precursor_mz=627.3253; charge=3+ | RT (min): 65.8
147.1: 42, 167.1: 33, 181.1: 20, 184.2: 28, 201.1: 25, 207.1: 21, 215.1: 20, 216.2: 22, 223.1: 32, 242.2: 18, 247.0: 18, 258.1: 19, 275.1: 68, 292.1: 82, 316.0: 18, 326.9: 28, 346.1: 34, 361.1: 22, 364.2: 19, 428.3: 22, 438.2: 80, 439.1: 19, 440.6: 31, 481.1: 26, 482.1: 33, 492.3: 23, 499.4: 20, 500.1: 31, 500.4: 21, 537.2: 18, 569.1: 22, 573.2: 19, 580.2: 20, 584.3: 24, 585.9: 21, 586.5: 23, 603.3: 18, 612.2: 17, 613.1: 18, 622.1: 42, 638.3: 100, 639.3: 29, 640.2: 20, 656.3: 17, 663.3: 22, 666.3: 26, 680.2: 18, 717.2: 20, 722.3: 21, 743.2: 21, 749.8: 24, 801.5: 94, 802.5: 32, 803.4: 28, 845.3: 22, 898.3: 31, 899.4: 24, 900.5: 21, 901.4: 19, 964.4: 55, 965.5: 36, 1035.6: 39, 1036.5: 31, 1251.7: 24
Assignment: QMKEISQAYYTVYKK
Assignment confidence: 99%
Modified residues: none
Formula: C86H134N20O25S
Mass error: -0.5 ppm
Cleavages seen: 8 of 14
From protein: Annexin A3 (Anxa3, O35639)
Protein positions: 124-138
Observed mass: 1878.954 Da
Stretches of unproven order: Q1-Q7
Peak labels:
y1+ 147.1
y2+ 275.1
y8+++ 346.1
y3+ 438.2
y3+ isotope 439.1
y4+ 537.2
b10++ 622.1
y5+ 638.3
y5+ isotope 639.3
b11-H2O++ 663.3
b12++ 722.3
y6+ 801.5
y6+ isotope 802.5
b7+ 845.3
y7+ 964.4
y7+ isotope 965.5
y8+ 1035.6
y8+ isotope 1036.5

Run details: Sampled organism(s): Mus musculus. Cleaved with trypsin. Expect fragment mass errors of up to 0.5 m/z.